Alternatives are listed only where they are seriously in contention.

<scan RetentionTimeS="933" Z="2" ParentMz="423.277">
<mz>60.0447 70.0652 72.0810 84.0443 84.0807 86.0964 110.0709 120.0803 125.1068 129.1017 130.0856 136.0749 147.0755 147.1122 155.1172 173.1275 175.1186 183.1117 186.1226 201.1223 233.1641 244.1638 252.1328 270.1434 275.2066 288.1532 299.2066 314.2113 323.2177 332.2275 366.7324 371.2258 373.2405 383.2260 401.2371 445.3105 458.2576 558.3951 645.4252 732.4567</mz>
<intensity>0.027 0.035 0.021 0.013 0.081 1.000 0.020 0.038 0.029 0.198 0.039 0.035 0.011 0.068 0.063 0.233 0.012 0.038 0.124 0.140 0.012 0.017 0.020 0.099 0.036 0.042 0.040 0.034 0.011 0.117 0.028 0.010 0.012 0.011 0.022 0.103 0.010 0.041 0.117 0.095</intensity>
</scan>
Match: LSSLLGKK [almost certain]
Explained intensity: 89%; Cleavages seen: 7 of 7; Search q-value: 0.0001; Protein's organism: Canis lupus; Observed mass: 844.539 Da
Assigned peaks: {"y1": 147.1122, "y2": 275.2066, "y3": 332.2275, "y4": 445.3105, "y5": 558.3951, "y6": 645.4252, "y6++": 323.2177, "y7": 732.4567, "y7++": 366.7324, "b2": 201.1223, "b3": 288.1532, "b4": 401.2371, "y1-H2O": 129.1017, "y1-NH3": 130.0856, "y6-H2O++": 314.2113, "b2-H2O": 183.1117, "b3-H2O": 270.1434, "b4-H2O": 383.2260, "a2": 173.1275, "a4": 373.2405, "GK internal": 186.1226, "LGK internal": 299.2066, "SLLG internal": 371.2258, "imm. S": 60.0447, "imm. K-NH3": 84.0807, "imm. L/I": 86.0964}

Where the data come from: Taxon: Canis lupus familiaris. Recorded for this sample: strain: MDCK; material: cells; genotype: FLAG-tagged ASK1 stable expression with tetracycline-inducible Scrib shRNA; extract: biotin switch, anti-FLAG immunoprecipitation of ASK1, trypsin digest. Peptides were produced with trypsin as the protease. Recorded on Q Exactive.